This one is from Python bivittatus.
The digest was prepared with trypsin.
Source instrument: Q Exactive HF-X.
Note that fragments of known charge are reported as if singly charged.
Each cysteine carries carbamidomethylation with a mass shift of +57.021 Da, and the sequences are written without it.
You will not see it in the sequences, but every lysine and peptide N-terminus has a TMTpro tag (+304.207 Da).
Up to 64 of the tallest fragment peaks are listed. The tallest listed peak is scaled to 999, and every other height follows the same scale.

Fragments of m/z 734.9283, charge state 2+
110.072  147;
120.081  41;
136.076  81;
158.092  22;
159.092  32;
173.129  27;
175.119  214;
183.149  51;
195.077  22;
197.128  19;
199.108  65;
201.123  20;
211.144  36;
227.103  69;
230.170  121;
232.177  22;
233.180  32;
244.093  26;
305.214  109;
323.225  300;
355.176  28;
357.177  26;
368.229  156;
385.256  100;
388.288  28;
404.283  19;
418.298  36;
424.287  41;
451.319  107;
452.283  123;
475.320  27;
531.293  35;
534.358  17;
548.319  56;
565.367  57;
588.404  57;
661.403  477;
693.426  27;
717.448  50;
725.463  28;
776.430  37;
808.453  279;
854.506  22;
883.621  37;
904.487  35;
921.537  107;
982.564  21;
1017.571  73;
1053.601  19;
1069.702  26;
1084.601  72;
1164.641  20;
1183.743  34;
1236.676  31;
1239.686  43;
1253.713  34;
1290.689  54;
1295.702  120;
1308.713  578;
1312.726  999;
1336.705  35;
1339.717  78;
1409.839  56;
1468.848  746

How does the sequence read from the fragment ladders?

The neutral mass calculated from the precursor m/z 734.9283 and charge 2+ is 1467.842 Da.

For the y series, read from the C-terminus and start from water plus a proton (19.018):
y1 175.119: +156.101 = R
y3 385.256: +210.137 = a mass that would fit L/I + P
y4 548.319: +163.063 = Y
y5 661.403: +113.084 = L/I
y6 776.430: +115.027 = D
y7 904.487: +128.057 = Q
y8 1017.571: +113.084 = L/I
Gap from the last y ion to MH+: 451.28 = F with the terminal +304.21

The b ions, taken from the N-terminus, build up from a proton (1.007):
b1 452.283: +451.276 = F with the terminal +304.21
b2 565.367: +113.084 = L/I
b3 693.426: +128.059 = Q
b4 808.453: +115.027 = D
b5 921.537: +113.084 = L/I
b6 1084.601: +163.064 = Y
The last b ion falls 366.24 short of MH+ minus water, which corresponds to a gap, not read here

Putting the steps together: FLQDLY<gap 210.137>R. This is not a full sequence. L stands for leucine or isoleucine, which have the same mass.

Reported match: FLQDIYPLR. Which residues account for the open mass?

Gap 210.137 -> PL (210.137)
The whole peptide comes to 1467.841 Da, against 1467.842 measured.

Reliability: 0.99
Annotation:
| m/z | ion |
|---|---|
| 175.119 | y1 |
| 385.256 | y3 |
| 548.319 | y4 |
| 661.403 | y5 |
| 776.430 | y6 |
| 904.487 | y7 |
| 1017.571 | y8 |
| 452.283 | b1 |
| 565.367 | b2 |
| 693.426 | b3 |
| 808.453 | b4 |
| 921.537 | b5 |
| 1084.601 | b6 |
| 158.092 | y1-NH3 |
| 368.229 | y3-NH3 |
| 531.293 | y4-NH3 |
| 424.287 | a1 |
| 1468.848 | prec |
| 357.177 | int LQD |
| 120.081 | Imm-F |
| 136.076 | Imm-Y |
| 305.214 | tag ion |